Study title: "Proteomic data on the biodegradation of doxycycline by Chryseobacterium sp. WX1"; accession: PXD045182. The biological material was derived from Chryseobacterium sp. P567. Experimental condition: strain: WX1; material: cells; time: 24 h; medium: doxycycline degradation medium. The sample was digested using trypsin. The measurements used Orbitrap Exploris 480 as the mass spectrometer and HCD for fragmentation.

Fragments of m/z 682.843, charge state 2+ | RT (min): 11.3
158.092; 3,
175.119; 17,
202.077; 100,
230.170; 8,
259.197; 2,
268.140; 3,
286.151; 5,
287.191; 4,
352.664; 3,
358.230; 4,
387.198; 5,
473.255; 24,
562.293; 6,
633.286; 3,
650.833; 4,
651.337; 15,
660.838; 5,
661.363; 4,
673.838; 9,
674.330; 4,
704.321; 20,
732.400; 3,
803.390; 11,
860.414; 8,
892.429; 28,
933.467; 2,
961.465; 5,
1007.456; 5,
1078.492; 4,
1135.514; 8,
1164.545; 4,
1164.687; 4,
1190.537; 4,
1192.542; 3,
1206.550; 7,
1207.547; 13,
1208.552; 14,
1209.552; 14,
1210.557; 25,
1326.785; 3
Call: [TMT6plex]-GADC[Carbamidomethyl]AVGTTQR (almost certain, 99%)
Formula: C51[13C]4H94N17[15N]O20S
Bonds covered: 9 of 10
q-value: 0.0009
Cleavage: one end was not made by the enzyme
Identified fragments: [(892.429, "y(8)"), (473.255, "b(3)"), (704.321, "b(5)"), (175.119, "y(1)"), (803.390, "b(6)"), (673.838, "prec-H2O^2+"), (230.170, "cleaved tag"), (860.414, "b(7)"), (562.293, "y(5)"), (387.198, "y(3)-NH3"), (961.465, "b(8)"), (286.151, "y(2)-NH3"), (1007.456, "y(9)"), (1078.492, "y(10)"), (358.230, "b(2)"), (661.363, "y(6)"), (674.330, "prec-NH3^2+"), (287.191, "b(1)"), (732.400, "y(7)"), (633.286, "b(4)"), (158.092, "y(1)-NH3"), (259.197, "a(1)"), (933.467, "a(8)")]